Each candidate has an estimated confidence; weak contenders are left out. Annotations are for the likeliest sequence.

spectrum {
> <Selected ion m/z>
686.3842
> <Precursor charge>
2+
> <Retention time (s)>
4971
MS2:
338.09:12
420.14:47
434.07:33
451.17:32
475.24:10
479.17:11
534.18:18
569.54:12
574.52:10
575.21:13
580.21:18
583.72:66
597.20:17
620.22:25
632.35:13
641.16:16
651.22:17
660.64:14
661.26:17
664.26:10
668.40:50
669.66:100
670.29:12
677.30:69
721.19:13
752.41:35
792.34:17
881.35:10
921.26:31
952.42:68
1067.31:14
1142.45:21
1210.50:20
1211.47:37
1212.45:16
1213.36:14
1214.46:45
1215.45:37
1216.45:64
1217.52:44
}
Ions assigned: 451.17 y1, 580.21 y2, 651.22 y3, 752.41 y4, 881.35 y5, 952.42 y6, 420.14 b1, 620.22 b3, 721.19 b4, 792.34 b5, 921.26 b6, 677.30 precursor-H2O(2+)
Assignment: [+304.2071]-DAETAEK[+304.2071]
Est. probability: 0.99
Runners-up: n/a
Modifications: a TMTpro tag on the N-terminus and a TMTpro tag on K7
Chemical formula: C46[13C]14H100N10[15N]4O21
Share of listed intensity explained: 34%
Bond coverage: 6 of 6
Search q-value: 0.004
Protein match: Immunoglobulin G-binding protein G (spg, P06654)
Organism: Streptococcus sp.

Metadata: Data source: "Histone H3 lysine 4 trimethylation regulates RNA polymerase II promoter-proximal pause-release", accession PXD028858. The sample analysed here came from Mus musculus. Sample conditions: strain: E14 embryonic stem cells, DPY30-mAID; material: cells; extract: immunoprecipitate; mixed conditions: vehicle (DMSO) 0 h and auxin 8 h; anti-RNA polymerase II and IgG control pull-downs. Protease for the digest: trypsin. Data were collected with CID fragmentation on Orbitrap Fusion Lumos. Fragment tolerance: 0.5 m/z.